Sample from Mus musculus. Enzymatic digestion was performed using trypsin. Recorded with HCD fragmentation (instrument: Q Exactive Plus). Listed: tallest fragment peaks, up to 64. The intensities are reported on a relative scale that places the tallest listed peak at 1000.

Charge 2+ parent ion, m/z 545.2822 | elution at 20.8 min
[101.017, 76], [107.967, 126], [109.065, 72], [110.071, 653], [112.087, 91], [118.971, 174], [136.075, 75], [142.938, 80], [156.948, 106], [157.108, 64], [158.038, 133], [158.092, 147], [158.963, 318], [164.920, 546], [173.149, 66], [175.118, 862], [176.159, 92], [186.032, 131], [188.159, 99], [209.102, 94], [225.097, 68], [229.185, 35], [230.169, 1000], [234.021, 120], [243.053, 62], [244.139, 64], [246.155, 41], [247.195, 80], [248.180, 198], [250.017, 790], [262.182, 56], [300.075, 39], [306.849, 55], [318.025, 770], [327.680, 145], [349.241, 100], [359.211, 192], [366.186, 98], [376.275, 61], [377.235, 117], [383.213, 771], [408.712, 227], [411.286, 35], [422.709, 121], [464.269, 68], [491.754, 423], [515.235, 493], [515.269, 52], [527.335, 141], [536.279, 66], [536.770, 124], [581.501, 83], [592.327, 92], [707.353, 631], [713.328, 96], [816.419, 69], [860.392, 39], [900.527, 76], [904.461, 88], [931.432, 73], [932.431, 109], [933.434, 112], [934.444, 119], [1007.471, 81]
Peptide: [+229.1629]-FSQDHAR, 99%
Mass error: -6.2 ppm
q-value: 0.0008
Source protein: DnaJ heat shock protein family (Hsp40) member C13 (Dnajc13, D4AFX7)
Residues: 770-776
Neutral mass: 1088.550 Da
Order not shown by the fragments: none
Marked peaks: 110.071 [imm(H)], 112.087 [imm(R-NH3)], 157.108 [y1-H2O], 158.092 [y1-NH3], 175.118 [y1], 230.169 [intact tag], 246.155 [y2], 349.241 [a1], 366.186 [y3-NH3], 377.235 [b1], 383.213 [y3], 422.709 [b5++], 464.269 [b2], 536.279 [parent-H2O++], 536.770 [parent-NH3++], 592.327 [b3], 707.353 [b4], 713.328 [y6]